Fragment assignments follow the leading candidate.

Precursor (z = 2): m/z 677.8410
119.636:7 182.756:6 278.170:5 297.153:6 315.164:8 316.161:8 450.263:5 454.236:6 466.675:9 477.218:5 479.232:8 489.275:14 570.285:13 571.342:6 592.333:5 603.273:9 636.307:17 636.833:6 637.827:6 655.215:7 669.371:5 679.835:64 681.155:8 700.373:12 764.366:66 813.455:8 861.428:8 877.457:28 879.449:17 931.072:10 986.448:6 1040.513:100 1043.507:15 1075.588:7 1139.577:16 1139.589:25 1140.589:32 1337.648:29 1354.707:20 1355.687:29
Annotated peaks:
mz,ion
297.153,b3-H2O
315.164,b3
489.275,y4
636.307,y5
700.373,y6-CH4SO
764.366,y6
813.455,y7-CH4SO
877.457,y7
1040.513,y8
1075.588,y9-CH4SO
1139.589,y9
1140.589,y9 M+1
Best hit: NTVYLQM[+15.9949]NSLR
Est. probability: 65%
Next best: NSLYLQM[+15.9949]NSLR (confidence 35%)
Another sequence also explains some of the peaks.

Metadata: Taxonomy: Homo sapiens. Enzymatic digestion was performed using trypsin. MS/MS on timsTOF Pro, fragmentation by CID.